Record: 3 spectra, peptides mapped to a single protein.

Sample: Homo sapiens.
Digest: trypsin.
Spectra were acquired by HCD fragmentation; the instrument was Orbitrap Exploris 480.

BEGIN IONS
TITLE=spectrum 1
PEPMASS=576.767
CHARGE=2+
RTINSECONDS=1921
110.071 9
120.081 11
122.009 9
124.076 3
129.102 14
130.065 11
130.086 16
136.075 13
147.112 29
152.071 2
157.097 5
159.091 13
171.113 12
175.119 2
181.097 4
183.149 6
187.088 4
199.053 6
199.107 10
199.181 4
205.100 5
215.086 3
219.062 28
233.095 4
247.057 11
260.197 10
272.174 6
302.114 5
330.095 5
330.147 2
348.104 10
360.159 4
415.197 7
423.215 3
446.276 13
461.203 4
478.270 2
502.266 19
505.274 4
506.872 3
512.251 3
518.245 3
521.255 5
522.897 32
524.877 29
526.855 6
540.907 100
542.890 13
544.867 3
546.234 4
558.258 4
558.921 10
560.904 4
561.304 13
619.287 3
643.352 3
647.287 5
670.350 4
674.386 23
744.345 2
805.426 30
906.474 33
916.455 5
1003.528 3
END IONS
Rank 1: C[Methylthio]PTMIDWIK (confidence 99%)
Ions assigned: y1 at 147.112, y2 at 260.197, y3 at 446.276, y4 at 561.304, y5 at 674.386, y6 at 805.426, y7 at 906.474, y8 at 1003.528, y8(2+) at 502.266, b2 at 247.057, b3 at 348.104, y1-H2O at 129.102, y1-NH3 at 130.086, b3-H2O at 330.095, a1 at 122.009, a2 at 219.062, PTM internal at 330.147, MID internal at 360.159, IDW internal at 415.197, TMID internal at 461.203, MIDW internal at 546.234, PTMID internal at 558.258, imm W at 159.091

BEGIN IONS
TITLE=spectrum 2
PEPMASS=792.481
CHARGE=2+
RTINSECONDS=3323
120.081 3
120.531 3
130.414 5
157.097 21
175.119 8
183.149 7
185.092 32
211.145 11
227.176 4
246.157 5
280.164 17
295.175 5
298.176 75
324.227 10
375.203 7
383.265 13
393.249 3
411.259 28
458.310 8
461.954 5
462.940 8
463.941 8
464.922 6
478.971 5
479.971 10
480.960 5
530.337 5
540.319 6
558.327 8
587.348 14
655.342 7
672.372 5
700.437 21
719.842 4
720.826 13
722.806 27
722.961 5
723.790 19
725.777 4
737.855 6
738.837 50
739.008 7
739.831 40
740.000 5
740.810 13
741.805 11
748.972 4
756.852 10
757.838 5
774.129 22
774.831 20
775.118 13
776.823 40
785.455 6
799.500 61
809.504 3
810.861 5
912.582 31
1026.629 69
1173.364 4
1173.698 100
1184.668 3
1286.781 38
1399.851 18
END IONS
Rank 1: SPLLFNIVLEVLAR (confidence 99%)
Ions assigned: y1 at 175.119, y2 at 246.157, y4 at 458.310, y5 at 587.348, y6 at 700.437, y7 at 799.500, y8 at 912.582, y9 at 1026.629, y10 at 1173.698, y11 at 1286.781, y12 at 1399.851, b2 at 185.092, b3 at 298.176, b4 at 411.259, b5 at 558.327, b6 at 672.372, b7 at 785.455, b3-H2O at 280.164, b4-H2O at 393.249, b5-H2O at 540.319, b6-NH3 at 655.342, a2 at 157.097, a4 at 383.265, a5 at 530.337, PL-CO internal at 183.149, PL internal at 211.145, LL internal at 227.176, PLL internal at 324.227, LFN internal at 375.203, imm F at 120.081

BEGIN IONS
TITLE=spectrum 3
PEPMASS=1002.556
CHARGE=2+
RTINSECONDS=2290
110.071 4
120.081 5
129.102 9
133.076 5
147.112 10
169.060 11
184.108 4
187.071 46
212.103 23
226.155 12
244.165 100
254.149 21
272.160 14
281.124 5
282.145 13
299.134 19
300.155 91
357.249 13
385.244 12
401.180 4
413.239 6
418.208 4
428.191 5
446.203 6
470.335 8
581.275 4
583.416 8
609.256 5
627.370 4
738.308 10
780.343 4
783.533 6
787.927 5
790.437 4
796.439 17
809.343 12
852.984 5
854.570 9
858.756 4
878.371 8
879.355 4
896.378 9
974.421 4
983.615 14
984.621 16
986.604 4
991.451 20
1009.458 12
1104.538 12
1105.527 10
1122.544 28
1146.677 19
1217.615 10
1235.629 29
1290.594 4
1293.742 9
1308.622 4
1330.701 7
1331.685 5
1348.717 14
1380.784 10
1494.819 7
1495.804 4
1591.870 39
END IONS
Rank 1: EGILPNSFYEASIILIPK (confidence 99%)
Ions assigned: y1 at 147.112, y2 at 244.165, y3 at 357.249, y4 at 470.335, y5 at 583.416, y7 at 783.533, y8 at 854.570, y9 at 983.615, y10 at 1146.677, y11 at 1293.742, y12 at 1380.784, y13 at 1494.819, y14 at 1591.870, y14(2+) at 796.439, y15(2+) at 852.984, b2 at 187.071, b3 at 300.155, b4 at 413.239, y1-H2O at 129.102, y2-H2O at 226.155, y14-NH3(2+) at 787.927, b2-H2O at 169.060, b3-H2O at 282.145, b12-H2O at 1290.594, a3 at 272.160, a4 at 385.244, PN-CO internal at 184.108, PN internal at 212.103, PNS-H2O internal at 281.124, PNS internal at 299.134, PNSF internal at 446.203, PNSFYE internal at 738.308, imm F at 120.081, y9 M+1 at 984.621

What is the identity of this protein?
LINE-1 retrotransposable element ORF2 protein (O00370).

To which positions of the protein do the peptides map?
EGILPNSFYEASIILIPK (502-519), SPLLFNIVLEVLAR (664-677), CPTMIDWIK (1213-1221).

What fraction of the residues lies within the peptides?
Coverage: 41 of 1275 residues, 3%.